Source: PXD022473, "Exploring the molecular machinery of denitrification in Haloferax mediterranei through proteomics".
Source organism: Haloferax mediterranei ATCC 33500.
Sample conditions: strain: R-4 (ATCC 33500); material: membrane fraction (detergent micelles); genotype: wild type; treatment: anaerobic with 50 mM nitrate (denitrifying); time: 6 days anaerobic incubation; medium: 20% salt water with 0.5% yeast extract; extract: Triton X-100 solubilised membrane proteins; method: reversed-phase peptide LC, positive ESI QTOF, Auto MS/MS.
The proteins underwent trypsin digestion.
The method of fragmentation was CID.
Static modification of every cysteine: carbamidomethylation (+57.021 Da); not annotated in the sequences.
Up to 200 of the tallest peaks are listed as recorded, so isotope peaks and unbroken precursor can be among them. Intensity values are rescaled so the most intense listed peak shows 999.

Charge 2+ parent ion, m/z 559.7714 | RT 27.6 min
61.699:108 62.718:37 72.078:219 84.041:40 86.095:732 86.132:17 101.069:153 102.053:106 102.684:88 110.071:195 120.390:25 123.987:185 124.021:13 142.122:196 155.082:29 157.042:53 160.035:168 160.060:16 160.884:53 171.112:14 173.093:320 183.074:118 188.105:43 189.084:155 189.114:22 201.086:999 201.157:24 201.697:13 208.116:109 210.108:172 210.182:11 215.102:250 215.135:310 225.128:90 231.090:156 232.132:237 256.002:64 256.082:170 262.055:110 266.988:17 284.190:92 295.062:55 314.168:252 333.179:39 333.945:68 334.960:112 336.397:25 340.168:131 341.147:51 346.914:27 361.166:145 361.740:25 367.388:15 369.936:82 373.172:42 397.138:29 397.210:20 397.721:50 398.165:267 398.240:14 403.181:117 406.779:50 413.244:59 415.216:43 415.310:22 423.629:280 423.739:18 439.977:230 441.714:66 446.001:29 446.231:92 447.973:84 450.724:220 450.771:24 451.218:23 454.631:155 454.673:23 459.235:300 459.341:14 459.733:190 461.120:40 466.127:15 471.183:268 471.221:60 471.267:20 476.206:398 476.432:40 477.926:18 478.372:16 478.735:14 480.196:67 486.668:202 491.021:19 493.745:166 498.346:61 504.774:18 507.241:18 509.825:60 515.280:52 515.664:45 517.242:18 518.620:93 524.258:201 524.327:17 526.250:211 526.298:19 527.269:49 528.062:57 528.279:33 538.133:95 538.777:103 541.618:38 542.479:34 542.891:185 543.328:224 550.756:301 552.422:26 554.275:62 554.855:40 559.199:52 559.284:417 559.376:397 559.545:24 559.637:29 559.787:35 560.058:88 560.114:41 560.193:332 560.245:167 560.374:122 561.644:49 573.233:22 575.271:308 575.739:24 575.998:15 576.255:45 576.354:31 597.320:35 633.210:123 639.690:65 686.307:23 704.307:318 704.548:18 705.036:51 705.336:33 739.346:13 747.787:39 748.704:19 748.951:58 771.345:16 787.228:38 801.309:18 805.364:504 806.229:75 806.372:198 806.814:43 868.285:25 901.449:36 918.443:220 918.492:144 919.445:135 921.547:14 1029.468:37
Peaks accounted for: 72.078 is immonium V | 86.095 is immonium L/I | 102.053 is immonium E | 173.093 is a2 | 183.074 is b2-H2O | 201.086 is b2 | 314.168 is b3 | 397.210 is b4-H2O | 403.181 is y7 2+ | 415.216 is b4 | 450.724 is y8-H2O 2+ | 451.218 is y8-NH3 2+ | 476.206 is y4 | 524.258 is y9 2+ | 526.250 is b5-H2O | 550.756 is precursor-H2O 2+ | 575.271 is y5 | 686.307 is y6-H2O | 704.307 is y6 | 805.364 is y7 | 806.372 is y7 13C | 918.443 is y8 | 919.445 is y8 13C | 1029.468 is y9-H2O
Leading candidate: AELTEVN[+0.9840]EGR
Estimated confidence: probable
Mods: deamidation on N7
Calculated mass: 1117.5251 Da
Error: +2.8 ppm
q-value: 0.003
From protein: succinate dehydrogenase (sdhA, I3R8D5)
Location: 287-296
Species: Haloferax mediterranei
Precursor neutral mass: 1117.528 Da
Residues whose order the peaks leave open: N7-R10